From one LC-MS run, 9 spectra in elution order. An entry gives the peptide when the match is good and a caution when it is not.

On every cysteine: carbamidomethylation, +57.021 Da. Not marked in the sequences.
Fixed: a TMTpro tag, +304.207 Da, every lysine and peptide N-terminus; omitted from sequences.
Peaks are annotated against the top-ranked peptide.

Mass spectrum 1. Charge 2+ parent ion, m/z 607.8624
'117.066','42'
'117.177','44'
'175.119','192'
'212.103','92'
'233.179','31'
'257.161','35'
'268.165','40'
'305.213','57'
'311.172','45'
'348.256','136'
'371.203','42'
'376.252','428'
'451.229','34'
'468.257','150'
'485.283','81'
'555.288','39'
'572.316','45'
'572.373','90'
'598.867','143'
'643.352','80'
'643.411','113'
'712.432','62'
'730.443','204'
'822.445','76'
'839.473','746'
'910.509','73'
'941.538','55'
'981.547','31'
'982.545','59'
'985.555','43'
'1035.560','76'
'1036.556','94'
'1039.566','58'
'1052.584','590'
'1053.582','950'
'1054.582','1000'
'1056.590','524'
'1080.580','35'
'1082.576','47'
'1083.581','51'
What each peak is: y1 at 175.119, PN internal at 212.103, y2-NH3 at 257.161, PVA internal at 268.165, tag ion at 305.213, PNV internal at 311.172, a1 at 348.256, y3-NH3 at 371.203, b1 at 376.252, y4-NH3 at 468.257, y4 at 485.283, y5-NH3 at 555.288, y5 at 572.316, b3 at 572.373, y6 at 643.352, b4 at 643.411, b5-H2O at 712.432, b5 at 730.443, y8-NH3 at 822.445, y8 at 839.473, b7 at 941.538
Best match: APVASPNVR, probability 0.99
PTMs: only the fixed ones
Formula: C47[13C]7H92N14[15N]2O15
Mass error: -0.1 ppm
Measured neutral mass: 1213.710 Da

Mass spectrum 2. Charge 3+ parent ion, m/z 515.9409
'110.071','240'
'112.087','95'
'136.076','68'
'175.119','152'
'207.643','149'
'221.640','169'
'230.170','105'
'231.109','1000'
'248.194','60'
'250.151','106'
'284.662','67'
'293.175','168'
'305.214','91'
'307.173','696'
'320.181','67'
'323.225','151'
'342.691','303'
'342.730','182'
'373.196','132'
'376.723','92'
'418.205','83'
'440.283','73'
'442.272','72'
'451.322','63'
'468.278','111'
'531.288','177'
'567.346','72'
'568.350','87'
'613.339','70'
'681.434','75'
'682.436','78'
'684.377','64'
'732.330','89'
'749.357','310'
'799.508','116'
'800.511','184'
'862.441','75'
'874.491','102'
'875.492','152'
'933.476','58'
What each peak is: imm H at 110.071, imm R-NH3 at 112.087, y1 at 175.119, b1++ at 221.640, b2++ at 250.151, tag ion at 305.214, b3++ at 307.173, b4++ at 342.691, y3 at 418.205, b1 at 442.272, y4 at 531.288, b3 at 613.339, b4 at 684.377, y5-NH3 at 732.330, y5 at 749.357, y6 at 862.441, y7 at 933.476
Best match: HGNALW(diox)LNER, probability 0.90
PTMs: dioxidation on W6
Formula: C61[13C]7H105N19[15N]2O20
Mass error: -0.7 ppm
Measured neutral mass: 1544.801 Da

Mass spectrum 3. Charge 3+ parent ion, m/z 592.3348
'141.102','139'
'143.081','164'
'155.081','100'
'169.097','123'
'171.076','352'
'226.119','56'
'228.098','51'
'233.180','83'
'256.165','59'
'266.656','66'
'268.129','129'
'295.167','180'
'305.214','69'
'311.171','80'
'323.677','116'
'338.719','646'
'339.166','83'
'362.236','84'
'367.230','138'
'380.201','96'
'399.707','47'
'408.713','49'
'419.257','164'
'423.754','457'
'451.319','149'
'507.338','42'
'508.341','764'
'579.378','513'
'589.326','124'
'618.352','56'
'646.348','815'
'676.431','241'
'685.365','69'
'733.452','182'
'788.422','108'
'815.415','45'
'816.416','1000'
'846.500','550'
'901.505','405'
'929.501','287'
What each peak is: PA-CO internal at 141.102, GP(ox)-CO internal at 143.081, GP internal at 155.081, PA internal at 169.097, GP(ox) internal at 171.076, GPA internal at 226.119, GP(ox)G internal at 228.098, P(ox)GP internal at 268.129, tag ion at 305.214, y4++ at 338.719, P(ox)GPA internal at 339.166, b1 at 362.236, y5++ at 367.230, b2 at 419.257, y6++ at 423.754, y1 at 451.319, y2 at 508.341, y3 at 579.378, b4 at 589.326, a5 at 618.352, b5 at 646.348, y4 at 676.431, y5 at 733.452, a7 at 788.422, b7 at 816.416, y6 at 846.500, a8 at 901.505, b8 at 929.501
Best match: GGP(ox)GGP(ox)GLP(ox)GPAGK, probability 0.75
Measured neutral mass: 1773.983 Da

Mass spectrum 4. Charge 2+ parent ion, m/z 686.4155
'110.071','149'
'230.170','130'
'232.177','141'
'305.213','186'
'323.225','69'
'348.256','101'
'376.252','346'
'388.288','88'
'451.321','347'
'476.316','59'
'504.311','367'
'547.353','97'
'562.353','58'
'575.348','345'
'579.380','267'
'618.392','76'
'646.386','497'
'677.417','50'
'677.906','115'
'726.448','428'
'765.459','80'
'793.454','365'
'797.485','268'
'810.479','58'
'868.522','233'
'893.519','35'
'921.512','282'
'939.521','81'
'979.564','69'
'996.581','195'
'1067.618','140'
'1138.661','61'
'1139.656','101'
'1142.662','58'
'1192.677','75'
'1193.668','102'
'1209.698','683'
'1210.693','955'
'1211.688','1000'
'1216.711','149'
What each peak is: tag ion at 305.213, a1 at 348.256, b1 at 376.252, y1 at 451.321, a2 at 476.316, b2 at 504.311, a3 at 547.353, y2-NH3 at 562.353, b3 at 575.348, y2 at 579.380, a4 at 618.392, b4 at 646.386, parent-H2O++ at 677.417, parent-NH3++ at 677.906, y3 at 726.448, a5 at 765.459, b5 at 793.454, y4 at 797.485, y5 at 868.522, a6 at 893.519, b6 at 921.512, y6 at 996.581
Best match: AQAAFQK, probability 0.99
PTMs: only the fixed ones
Formula: C50[13C]14H104N12[15N]4O16
Mass error: -0.2 ppm
Measured neutral mass: 1370.816 Da

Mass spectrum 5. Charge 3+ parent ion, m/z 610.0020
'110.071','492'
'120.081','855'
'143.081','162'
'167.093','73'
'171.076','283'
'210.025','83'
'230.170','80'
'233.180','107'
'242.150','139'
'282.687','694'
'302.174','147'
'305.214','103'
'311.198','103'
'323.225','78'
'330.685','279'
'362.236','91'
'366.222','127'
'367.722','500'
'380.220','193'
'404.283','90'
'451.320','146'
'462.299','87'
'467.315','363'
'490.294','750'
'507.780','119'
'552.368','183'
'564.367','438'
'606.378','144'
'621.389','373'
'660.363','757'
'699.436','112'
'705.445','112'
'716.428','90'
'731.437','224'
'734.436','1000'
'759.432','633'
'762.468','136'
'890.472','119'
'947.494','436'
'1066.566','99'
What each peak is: imm F at 120.081, P(ox)G-CO internal at 143.081, P(ox)G internal at 171.076, y2++ at 282.687, tag ion at 305.214, y3++ at 311.198, b1 at 362.236, y4++ at 367.722, y1 at 451.320, a2 at 462.299, b2 at 490.294, y2 at 564.367, y3 at 621.389, b4 at 660.363, y4-H2O at 716.428, a5 at 731.437, y4 at 734.436, b5 at 759.432, b6 at 890.472, b7 at 947.494
Best match: GQP(ox)GVMGFP(ox)GP(ox)K, probability 0.75
Measured neutral mass: 1826.984 Da

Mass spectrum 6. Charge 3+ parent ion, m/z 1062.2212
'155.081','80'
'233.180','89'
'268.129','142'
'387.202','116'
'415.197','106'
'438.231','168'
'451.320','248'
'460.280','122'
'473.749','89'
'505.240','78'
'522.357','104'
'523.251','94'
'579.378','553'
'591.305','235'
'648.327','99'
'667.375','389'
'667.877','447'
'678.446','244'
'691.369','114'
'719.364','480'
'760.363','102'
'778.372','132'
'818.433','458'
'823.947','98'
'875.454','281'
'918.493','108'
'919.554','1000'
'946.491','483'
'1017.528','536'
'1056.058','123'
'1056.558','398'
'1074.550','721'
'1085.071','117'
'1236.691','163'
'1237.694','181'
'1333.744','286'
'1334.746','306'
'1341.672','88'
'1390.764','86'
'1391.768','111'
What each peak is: GP internal at 155.081, GPP(ox) internal at 268.129, PP(ox)GF internal at 415.197, y1 at 451.320, y7++ at 460.280, y2 at 522.357, PP(ox)GPTG internal at 523.251, y3 at 579.378, b3 at 591.305, b4 at 648.327, y11++ at 667.375, y11++ 13C at 667.877, y4 at 678.446, a5 at 691.369, b5 at 719.364, b6 at 818.433, b7 at 875.454, a8 at 918.493, y7 at 919.554, b8 at 946.491, b9 at 1017.528, y20++ at 1056.058, b10 at 1074.550, y10 at 1236.691, y10 13C at 1237.694, y11 at 1333.744, y11 13C at 1334.746, b13 at 1341.672, y12 at 1390.764, y12 13C at 1391.768
Best match: GNDGAVGAAGPP(ox)GPTGPTGPP(ox)GFP(ox)GAVGAK, probability 0.65
Measured neutral mass: 3183.642 Da

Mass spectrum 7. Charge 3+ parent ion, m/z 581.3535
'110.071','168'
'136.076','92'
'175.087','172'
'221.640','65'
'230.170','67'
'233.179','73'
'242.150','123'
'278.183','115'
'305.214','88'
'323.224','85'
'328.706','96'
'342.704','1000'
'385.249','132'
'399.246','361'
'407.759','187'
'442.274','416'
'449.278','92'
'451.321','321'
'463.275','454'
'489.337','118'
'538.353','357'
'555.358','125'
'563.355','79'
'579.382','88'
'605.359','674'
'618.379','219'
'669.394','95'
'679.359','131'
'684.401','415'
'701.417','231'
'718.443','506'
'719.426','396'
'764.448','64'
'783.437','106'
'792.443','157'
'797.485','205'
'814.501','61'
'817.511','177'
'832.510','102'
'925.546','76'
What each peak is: imm H at 110.071, b1++ at 221.640, IQ internal at 242.150, b2++ at 278.183, tag ion at 305.214, b3++ at 342.704, b4++ at 399.246, b1 at 442.274, y1 at 451.321, b5++ at 463.275, b2 at 555.358, y3 at 605.359, b3 at 684.401, y4-NH3 at 701.417, y4 at 718.443, b4 at 797.485, y5 at 817.511, b5 at 925.546
Best match: HIEIQVLGD(-h2o)K, probability 0.90
PTMs: dehydration on D9
Formula: C67[13C]14H134N16[15N]4O21
Mass error: +0.2 ppm
Measured neutral mass: 1741.039 Da

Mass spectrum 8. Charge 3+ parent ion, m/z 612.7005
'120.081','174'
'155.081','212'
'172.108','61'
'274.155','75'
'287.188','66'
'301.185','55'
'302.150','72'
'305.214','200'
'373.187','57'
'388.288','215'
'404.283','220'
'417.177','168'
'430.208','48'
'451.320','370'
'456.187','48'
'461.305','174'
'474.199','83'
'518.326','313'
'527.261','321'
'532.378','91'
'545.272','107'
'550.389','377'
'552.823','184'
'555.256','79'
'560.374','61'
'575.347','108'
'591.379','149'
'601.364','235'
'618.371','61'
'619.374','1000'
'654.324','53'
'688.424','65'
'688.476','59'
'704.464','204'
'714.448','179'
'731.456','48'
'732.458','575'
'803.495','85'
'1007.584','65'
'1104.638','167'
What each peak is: imm F at 120.081, PG internal at 155.081, PGF internal at 302.150, tag ion at 305.214, b1 at 404.283, y1 at 451.320, PGFD(-h2o)G internal at 456.187, b2 at 518.326, y2-H2O at 532.378, y2 at 550.389, y8++ at 552.823, PGFD(-h2o)GV internal at 555.256, a3 at 591.379, b3-H2O at 601.364, b3 at 619.374, a4 at 704.464, b4-H2O at 714.448, b4 at 732.458, y5 at 803.495, y7 at 1007.584, y8 at 1104.638
Best match: VNTIPGFD(-h2o)GVVK, probability 0.65
Measured neutral mass: 1835.080 Da

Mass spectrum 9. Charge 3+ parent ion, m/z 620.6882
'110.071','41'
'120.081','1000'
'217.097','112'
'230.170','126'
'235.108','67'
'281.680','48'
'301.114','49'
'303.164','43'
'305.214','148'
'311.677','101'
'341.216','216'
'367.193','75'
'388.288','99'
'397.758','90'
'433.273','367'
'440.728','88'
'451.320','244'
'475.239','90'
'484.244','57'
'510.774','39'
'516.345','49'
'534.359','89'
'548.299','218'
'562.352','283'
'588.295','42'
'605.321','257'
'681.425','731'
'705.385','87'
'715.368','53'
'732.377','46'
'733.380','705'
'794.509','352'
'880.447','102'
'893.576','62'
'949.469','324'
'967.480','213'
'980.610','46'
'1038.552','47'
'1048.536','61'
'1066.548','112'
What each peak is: imm F at 120.081, FS-H2O internal at 217.097, FS internal at 235.108, DGQ internal at 301.114, tag ion at 305.214, y3++ at 341.216, y4++ at 397.758, b1 at 433.273, y1 at 451.320, y2-H2O at 516.345, y2 at 534.359, b2 at 548.299, b3-NH3 at 588.295, b3 at 605.321, y3 at 681.425, y10-H2O++ at 705.385, b4-H2O at 715.368, b4 at 733.380, y4 at 794.509, b5 at 880.447, y5 at 893.576, b6-H2O at 949.469, b6 at 967.480, y6 at 980.610, a7 at 1038.552, b7-H2O at 1048.536, b7 at 1066.548
Best match: QDGQFSVLFT(-h2o)K, probability 0.90
PTMs: dehydration on T10
Formula: C74[13C]14H136N16[15N]4O23
Mass error: -0.6 ppm
Measured neutral mass: 1859.043 Da

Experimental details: Biological source: Mus musculus. Experimental condition: extract: streptavidin-enriched biotinylated proteins; fraction: fraction 6. Enzymatic digestion was performed using trypsin. Fragmentation | HCD.